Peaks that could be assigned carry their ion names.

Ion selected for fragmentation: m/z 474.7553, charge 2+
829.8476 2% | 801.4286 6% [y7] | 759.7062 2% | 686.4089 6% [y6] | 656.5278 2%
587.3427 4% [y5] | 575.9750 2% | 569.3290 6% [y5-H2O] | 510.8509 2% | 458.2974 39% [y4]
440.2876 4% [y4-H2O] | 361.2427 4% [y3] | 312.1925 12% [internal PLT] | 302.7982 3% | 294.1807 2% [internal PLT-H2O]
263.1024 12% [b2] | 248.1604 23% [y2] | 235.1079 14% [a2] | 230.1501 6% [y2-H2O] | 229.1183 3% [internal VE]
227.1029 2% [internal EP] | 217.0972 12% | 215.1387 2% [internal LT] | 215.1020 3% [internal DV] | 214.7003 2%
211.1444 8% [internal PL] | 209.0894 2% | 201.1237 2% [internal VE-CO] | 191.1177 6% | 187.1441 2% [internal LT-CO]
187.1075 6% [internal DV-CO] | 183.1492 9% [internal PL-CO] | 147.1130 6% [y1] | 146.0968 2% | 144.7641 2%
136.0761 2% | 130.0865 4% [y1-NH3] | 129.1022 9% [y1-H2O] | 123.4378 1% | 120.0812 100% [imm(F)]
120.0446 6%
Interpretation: FDVEPLTK
ID confidence: secure
Elemental formula: C44H69N9O14; Calculated monoisotopic mass: 947.4964 Da; Error: -0.4 ppm; Explained intensity: 86%; Bond coverage: 7 of 7; Neutral mass: 947.496 Da

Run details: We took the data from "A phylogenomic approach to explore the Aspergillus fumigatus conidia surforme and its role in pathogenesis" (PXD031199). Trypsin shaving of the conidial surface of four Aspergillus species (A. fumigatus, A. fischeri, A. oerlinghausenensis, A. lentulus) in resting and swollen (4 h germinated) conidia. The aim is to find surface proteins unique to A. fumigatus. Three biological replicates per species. Sample conditions: material: conidial surface peptides (trypsin shaving); medium: potato dextrose agar. The proteins had been digested by trypsin. Source instrument: Q Exactive HF.